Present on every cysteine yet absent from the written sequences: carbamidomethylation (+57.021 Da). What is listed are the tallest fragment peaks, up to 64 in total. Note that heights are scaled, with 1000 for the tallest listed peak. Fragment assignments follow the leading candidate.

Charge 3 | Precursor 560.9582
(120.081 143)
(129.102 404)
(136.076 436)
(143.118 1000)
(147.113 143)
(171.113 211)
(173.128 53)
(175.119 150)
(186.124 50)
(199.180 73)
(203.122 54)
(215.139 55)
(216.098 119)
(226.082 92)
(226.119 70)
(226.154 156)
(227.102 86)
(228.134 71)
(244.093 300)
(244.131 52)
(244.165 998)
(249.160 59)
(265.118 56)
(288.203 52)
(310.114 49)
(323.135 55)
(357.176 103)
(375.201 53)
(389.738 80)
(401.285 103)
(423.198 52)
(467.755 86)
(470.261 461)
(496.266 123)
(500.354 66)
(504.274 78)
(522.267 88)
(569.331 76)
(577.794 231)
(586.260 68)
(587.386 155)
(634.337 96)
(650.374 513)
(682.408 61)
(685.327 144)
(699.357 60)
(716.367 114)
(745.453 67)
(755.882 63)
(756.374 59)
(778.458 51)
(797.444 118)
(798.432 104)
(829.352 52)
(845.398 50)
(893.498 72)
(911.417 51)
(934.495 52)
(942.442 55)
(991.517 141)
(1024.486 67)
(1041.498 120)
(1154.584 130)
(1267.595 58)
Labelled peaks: 147.113 [y1], 244.165 [y2], 470.261 [y4], 569.331 [y5], 682.408 [y6], 797.444 [y7], 934.495 [y8], 467.755 [y8^2+], 991.517 [y9], 496.266 [y9^2+], 1154.584 [y10], 577.794 [y10^2+], 634.337 [y11^2+], 755.882 [y13^2+], 171.113 [b2], 129.102 [y1-H2O], 226.154 [y2-H2O], 143.118 [a2], 216.098 [int(NE-CO)], 226.082 [int(NE-H2O)], 227.102 [int(PE)], 228.134 [int(LN)], 244.093 [int(NE)], 310.114 [int(GHD)], 357.176 [int(LNE)], 423.198 [int(GHDL)], 136.076 [immonium Y]
Proposed sequence: GLNEIYGHDLVPEPK
Match confidence: 0.99
Mods: none | Chemical formula: C76H117N19O24 | Monoisotopic mass: 1679.8519 Da | Mass error: +0.5 ppm | Backbone bonds with an ion: 11 of 14 | Order not shown by the fragments: G1-L2, N3-E4, P12-E13

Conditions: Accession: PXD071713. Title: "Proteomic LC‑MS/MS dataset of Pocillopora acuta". The sample derives from Pocillopora acuta. Recorded for this sample: material: whole larvae (pool of 10); time: planula larva. Proteolysis was carried out with trypsin. The instrument was Q Exactive HF, and the fragmentation method was HCD.